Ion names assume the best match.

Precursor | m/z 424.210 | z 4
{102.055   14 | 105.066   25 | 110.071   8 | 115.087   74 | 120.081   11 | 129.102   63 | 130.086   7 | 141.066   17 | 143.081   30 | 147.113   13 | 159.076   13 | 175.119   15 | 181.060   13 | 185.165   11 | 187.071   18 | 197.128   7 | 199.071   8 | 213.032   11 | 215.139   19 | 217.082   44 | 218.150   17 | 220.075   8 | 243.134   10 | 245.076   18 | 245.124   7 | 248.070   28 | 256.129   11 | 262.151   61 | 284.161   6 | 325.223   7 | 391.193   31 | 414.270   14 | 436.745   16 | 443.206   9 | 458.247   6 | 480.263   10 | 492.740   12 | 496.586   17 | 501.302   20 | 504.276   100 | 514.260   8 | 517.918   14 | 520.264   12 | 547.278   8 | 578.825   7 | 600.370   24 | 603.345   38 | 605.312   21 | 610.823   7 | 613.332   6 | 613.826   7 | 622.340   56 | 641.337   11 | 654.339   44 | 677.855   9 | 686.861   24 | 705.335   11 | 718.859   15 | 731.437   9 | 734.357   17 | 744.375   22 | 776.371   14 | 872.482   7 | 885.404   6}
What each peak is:
E immonium	102.055
a2	115.087
b2	143.081
y1	175.119
y2-NH3	245.124
y2	262.151
y3	391.193
y4	504.276
y13^3	517.918
y10-CH4SO^2	578.825
y5	603.345
y10^2	610.823
y11-CH4SO^2	622.340
y11^2	654.339
y12-CH4SO^2	686.861
y12^2	718.859
y6	731.437
y13-CH4SO^2	744.375
y13^2	776.371
Putative IDs:
* AADESERGM[Oxidation]KVIESR (prob. 99%)
Calculated mass: 1692.8101 Da; From protein: Tropomyosin alpha-1 chain (TPM1, P09493); Position in protein: 119-133; Organism: Homo sapiens; Neutral mass: 1692.811 Da; Order not shown by the fragments: E6-M9

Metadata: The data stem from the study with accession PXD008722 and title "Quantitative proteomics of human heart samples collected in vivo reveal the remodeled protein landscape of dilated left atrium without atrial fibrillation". The sample analysed here came from Homo sapiens. Recorded for this sample: material: right atrium biopsy; clinical group: mitral valve regurgitation; fraction: 4. Protease for the digest: trypsin. The fragmentation method was HCD, and the measurements were made on Q Exactive.